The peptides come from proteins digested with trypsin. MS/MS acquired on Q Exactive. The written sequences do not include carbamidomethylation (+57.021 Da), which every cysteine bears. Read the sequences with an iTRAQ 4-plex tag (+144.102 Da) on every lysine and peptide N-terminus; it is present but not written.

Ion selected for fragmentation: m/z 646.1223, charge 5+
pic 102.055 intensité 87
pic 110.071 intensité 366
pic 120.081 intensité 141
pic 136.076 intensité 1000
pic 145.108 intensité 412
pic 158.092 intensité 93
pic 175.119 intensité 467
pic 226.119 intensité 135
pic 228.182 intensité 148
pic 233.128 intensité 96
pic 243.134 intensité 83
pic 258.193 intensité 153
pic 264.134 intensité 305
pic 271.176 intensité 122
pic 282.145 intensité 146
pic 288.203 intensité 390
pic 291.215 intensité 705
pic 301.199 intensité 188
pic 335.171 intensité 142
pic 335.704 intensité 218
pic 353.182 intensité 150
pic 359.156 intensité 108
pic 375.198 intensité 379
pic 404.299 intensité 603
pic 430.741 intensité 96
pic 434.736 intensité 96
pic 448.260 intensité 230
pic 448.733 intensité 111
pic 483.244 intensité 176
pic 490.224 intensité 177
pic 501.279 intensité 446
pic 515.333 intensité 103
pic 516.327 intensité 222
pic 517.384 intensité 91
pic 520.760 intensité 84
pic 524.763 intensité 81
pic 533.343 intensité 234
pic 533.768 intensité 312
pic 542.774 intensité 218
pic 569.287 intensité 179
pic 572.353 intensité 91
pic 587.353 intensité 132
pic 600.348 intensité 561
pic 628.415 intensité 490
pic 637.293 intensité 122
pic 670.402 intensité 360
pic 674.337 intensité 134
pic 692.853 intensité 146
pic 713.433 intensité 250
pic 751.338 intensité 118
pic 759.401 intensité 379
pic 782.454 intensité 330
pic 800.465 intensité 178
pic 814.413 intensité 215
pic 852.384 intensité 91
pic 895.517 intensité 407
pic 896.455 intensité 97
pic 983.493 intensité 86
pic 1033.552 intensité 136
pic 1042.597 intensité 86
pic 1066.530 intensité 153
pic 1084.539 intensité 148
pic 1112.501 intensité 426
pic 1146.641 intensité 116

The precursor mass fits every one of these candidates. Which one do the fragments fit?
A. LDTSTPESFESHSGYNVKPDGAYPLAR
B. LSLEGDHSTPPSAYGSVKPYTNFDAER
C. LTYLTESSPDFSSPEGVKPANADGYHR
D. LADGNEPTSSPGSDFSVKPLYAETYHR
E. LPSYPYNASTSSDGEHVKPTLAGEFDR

LSLEGDHSTPPSAYGSVKPYTNFDAER, labeled B. Matches among the b and y ions: 3 for A, 17 for B, 2 for C, 3 for D and 2 for E.

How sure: 0.99
Ion assignments: 175.119 (y1), 375.198 (y3), 490.224 (y4), 637.293 (y5), 751.338 (y6), 852.384 (y7), 1112.501 (y9), 692.853 (y10++), 814.413 (y13++), 258.193 (b1), 587.353 (b4), 759.401 (b6), 896.455 (b7), 448.733 (b7++), 983.493 (b8), 1084.539 (b9), 542.774 (b9++), 158.092 (y1-NH3), 483.244 (b8-H2O++), 1066.530 (b9-H2O), 533.768 (b9-H2O++), 674.337 (b12-H2O++), 264.134 (int. PPS-H2O), 282.145 (int. PPS), 353.182 (int. PPSA), 516.327 (int. GSVK), 102.055 (Imm-E), 110.071 (Imm-H), 120.081 (Imm-F), 136.076 (Imm-Y), 145.108 (intact tag)